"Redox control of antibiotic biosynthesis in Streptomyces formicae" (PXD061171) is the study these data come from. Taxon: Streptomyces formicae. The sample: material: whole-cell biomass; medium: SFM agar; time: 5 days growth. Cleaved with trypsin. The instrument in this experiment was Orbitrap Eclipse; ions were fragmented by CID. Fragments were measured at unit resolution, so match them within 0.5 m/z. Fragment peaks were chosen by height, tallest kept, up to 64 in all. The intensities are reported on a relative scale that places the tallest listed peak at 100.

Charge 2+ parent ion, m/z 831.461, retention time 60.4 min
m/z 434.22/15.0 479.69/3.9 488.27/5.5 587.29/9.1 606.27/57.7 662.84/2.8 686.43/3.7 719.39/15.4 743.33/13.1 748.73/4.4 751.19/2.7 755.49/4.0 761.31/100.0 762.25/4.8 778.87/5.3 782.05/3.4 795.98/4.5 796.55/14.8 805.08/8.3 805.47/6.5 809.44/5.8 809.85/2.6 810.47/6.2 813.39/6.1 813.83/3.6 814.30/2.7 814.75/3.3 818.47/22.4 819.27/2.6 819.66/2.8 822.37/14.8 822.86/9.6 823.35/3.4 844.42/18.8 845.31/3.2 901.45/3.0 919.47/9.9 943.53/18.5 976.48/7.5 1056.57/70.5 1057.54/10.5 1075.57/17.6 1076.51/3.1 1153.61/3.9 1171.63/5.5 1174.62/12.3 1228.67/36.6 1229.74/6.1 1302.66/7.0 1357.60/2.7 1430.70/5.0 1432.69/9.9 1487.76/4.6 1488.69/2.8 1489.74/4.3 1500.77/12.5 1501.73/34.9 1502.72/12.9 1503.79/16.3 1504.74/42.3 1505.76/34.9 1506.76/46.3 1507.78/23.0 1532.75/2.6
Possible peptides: {"[TMTpro]-EGDIVTGVVQQGR": 0.99}
Mods: a TMTpro tag on the N-terminus
Calculated mass: 1660.9069 Da
Organism: Streptomyces formicae
Matched peaks: 434.22 -> b1, 488.27 -> y4, 587.29 -> y5, 606.27 -> b3, 686.43 -> y6, 719.39 -> b4, 743.33 -> y7, 818.47 -> b5, 822.37 -> parent-H2O^2+, 844.42 -> y8, 845.31 -> y8 iso1, 901.45 -> b6-H2O, 919.47 -> b6, 943.53 -> y9, 976.48 -> b7, 1056.57 -> y10, 1075.57 -> b8, 1076.51 -> b8 iso1, 1153.61 -> y11-H2O, 1171.63 -> y11, 1174.62 -> b9, 1228.67 -> y12, 1229.74 -> y12 iso1, 1302.66 -> b10, 1430.70 -> b11, 1487.76 -> b12, 1488.69 -> b12 iso1